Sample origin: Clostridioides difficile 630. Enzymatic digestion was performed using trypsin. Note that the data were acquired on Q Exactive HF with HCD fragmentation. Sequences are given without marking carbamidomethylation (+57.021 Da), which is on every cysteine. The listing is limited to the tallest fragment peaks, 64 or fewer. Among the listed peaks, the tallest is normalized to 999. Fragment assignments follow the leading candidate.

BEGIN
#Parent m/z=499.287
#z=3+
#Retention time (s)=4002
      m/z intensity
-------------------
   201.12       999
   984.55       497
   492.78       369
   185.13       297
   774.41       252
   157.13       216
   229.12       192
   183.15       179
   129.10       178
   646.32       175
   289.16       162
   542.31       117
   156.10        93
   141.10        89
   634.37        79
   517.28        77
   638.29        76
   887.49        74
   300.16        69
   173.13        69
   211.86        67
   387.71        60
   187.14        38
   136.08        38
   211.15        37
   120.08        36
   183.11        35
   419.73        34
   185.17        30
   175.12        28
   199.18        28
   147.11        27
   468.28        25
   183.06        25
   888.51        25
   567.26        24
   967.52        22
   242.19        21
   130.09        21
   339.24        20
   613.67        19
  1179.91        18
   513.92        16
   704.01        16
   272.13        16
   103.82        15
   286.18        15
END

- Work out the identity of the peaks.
  * 175.12 = y1 +R
* 289.16 = y2 +N
* 517.28 = y4 +VE
* 646.32 = y5 +E
* 774.41 = y6 +K
* 387.71 = y6^2
* 887.49 = y7 +I
* 984.55 = y8 +P
* 492.78 = y8^2
* 542.31 = y9^2 +V
* 634.37 = y11^2 +AI
* 229.12 = b2 +DI
* 300.16 = b3 +A
* 272.13 = y2-17
* 967.52 = y8-17
* 201.12 = a2
* 157.13 = int. IA-28
* 183.15 = int. PI-28
* 185.13 = int. IA
* 211.15 = int. PI
* 242.19 = int. IK
* 339.24 = int. PIK
* 468.28 = int. PIKE

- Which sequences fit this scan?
  DIAIVPIKEVENR, confident, 99%

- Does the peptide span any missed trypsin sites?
  Number missed: 1, directly after K8.

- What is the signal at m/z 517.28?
  That's y4 at m/z 517.28, in other words the last 4 residues (VENR), charge 1+.